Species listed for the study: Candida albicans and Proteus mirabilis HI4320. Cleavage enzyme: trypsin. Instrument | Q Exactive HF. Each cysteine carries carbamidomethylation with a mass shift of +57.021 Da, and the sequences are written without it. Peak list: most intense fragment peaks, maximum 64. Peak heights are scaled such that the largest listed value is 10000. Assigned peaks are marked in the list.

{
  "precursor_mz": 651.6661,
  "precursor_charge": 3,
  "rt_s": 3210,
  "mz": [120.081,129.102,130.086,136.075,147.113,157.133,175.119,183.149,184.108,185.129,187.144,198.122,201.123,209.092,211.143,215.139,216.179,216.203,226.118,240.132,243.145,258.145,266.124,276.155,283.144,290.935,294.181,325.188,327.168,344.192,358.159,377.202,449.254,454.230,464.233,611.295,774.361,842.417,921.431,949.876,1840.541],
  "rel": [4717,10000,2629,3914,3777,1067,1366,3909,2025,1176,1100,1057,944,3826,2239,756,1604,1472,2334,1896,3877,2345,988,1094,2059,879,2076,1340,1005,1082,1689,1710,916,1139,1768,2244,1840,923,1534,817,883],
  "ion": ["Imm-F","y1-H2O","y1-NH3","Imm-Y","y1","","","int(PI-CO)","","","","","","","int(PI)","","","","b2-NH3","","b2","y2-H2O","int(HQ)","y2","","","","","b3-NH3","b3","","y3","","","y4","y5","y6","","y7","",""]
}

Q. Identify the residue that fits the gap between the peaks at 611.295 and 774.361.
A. Gap of 163.066 observed, consistent with residue mass 163.063 for tyrosine (Y).

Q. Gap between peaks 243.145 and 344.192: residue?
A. Subtraction gives 101.047, which matches the residue mass of threonine (T) (101.048).

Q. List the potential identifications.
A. NKTPIHQNVFYFSTEK
Conf.: 99%

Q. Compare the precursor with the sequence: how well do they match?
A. A theoretical m/z of 651.6670 puts the error at -1.4 ppm.

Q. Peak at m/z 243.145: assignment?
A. m/z 243.145, ion b2, the first 2 residues (NK), charge 1+.

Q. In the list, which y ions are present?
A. y1, y2, y3, y4, y5, y6 and y7.